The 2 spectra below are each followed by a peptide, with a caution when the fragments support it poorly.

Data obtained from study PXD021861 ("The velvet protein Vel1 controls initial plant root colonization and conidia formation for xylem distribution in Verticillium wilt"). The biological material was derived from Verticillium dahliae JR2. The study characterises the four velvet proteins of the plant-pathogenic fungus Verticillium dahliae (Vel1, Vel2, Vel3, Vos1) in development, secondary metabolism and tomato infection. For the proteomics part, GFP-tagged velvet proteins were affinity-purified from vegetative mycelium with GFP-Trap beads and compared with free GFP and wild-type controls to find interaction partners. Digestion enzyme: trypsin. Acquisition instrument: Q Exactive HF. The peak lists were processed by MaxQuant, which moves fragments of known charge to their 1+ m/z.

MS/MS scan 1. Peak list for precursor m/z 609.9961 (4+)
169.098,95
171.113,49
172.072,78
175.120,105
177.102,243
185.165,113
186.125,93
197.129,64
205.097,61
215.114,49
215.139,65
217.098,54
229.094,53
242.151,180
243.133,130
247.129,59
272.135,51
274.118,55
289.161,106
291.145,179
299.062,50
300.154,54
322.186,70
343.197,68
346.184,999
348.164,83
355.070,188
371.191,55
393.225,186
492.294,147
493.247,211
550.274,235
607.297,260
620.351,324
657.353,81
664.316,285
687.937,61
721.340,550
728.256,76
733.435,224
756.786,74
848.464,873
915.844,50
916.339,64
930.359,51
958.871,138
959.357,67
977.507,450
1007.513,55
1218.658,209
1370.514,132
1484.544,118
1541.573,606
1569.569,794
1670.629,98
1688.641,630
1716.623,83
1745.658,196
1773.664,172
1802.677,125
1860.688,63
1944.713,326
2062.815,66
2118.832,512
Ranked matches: no peptide assigned

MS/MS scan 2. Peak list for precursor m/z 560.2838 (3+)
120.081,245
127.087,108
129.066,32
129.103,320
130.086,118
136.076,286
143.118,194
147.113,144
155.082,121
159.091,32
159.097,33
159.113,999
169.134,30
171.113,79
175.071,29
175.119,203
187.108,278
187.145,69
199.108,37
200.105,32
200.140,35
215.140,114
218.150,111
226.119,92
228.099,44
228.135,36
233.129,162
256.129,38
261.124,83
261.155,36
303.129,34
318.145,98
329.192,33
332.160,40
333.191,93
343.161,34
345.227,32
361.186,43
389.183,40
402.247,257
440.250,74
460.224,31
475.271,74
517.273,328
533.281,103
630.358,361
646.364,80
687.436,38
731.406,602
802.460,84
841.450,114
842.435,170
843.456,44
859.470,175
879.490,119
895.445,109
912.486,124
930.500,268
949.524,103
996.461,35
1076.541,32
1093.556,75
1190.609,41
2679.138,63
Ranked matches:
- LDGGDFTEIEIKDAR (confidence 0.25)
Marked peaks: Imm-F at 120.081, y1 at 175.119, b4 at 343.161, y3 at 361.186, y6 at 731.406